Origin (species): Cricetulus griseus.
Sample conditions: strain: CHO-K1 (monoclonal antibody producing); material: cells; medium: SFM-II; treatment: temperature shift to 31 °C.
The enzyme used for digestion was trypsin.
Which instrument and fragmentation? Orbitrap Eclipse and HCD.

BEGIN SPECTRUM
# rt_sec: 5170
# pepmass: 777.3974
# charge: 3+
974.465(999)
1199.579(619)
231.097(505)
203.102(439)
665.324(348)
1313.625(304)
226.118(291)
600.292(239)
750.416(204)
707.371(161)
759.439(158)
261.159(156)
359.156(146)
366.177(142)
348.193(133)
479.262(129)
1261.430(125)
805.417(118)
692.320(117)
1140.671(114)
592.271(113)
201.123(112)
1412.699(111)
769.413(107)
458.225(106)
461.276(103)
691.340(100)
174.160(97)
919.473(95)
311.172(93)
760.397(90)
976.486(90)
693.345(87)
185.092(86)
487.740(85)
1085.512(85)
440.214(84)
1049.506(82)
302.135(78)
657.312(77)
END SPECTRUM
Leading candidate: TEAGVSIFLVNPQPSNGHFSTK - very likely, 90%
Modified residues: none; Elemental formula: C104H160N28O33; Share of listed intensity explained: 68%; Measured neutral mass: 2329.170 Da
Interpreted peaks:
* 974.465 = y9
* 1199.579 = y11
* 231.097 = b2
* 203.102 = a2
* 1313.625 = y12
* 226.118 = PQ internal
* 600.292 = y11(2+)
* 261.159 = IF internal
* 359.156 = b4
* 348.193 = SIF internal
* 805.417 = b8
* 201.123 = SI internal
* 1412.699 = y13
* 458.225 = b5
* 461.276 = SIFL internal
* 311.172 = VNP internal
* 185.092 = PS internal
* 487.740 = y9(2+)
* 1085.512 = y10-NH3
* 440.214 = b5-H2O
* 302.135 = b3
* 657.312 = y12(2+)